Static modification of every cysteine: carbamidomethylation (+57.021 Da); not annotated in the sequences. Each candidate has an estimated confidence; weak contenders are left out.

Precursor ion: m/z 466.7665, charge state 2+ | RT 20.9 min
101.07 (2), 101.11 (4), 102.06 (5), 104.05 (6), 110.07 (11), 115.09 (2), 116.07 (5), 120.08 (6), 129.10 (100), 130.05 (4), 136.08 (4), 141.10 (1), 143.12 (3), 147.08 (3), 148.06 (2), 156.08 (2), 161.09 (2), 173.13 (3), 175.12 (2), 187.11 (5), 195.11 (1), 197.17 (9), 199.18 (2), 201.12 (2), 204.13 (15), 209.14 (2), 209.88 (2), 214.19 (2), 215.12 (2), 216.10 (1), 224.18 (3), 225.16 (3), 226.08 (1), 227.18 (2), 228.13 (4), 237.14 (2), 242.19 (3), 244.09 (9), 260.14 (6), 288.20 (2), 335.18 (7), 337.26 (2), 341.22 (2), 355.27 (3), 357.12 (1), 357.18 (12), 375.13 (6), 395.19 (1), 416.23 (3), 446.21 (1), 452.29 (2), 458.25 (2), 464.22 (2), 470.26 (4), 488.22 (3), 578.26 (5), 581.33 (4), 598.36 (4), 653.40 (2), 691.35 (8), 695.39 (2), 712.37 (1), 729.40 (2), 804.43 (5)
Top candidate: KLINEMKG [0.99]
Mods: none | Molecular formula: C40H73N11O12S | Theoretical neutral mass: 931.5161 Da | Precursor mass error: +2.5 ppm | Share of listed intensity explained: 37% | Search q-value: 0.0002 | Precursor neutral mass: 931.518 Da | Residues whose order the peaks leave open: K7-G8
Interpreted peaks:
101.11: a1
102.06: imm E
104.05: imm M
187.11: y2-17
204.13: y2
214.19: a2
224.18: b2-18
225.16: b2-17
242.19: b2
335.18: y3
337.26: b3-18
341.22: internal-LIN
355.27: b3
357.12: internal-NEM-18
357.18: internal-INE
375.13: internal-NEM
446.21: y4-18
452.29: b4-17
458.25: precursor-17^2
464.22: y4
470.26: internal-LINE
488.22: internal-INEM
578.26: y5
581.33: b5-17
598.36: b5
691.35: y6
712.37: b6-17
729.40: b6
804.43: y7

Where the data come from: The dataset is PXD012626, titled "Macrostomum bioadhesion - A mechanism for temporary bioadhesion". Source species: Macrostomum lignano. The sample: strain: DV1; material: tail tissue; extract: deglycosylated. Proteins were cut into peptides with Lys-N. Run on Q Exactive, fragmented with HCD.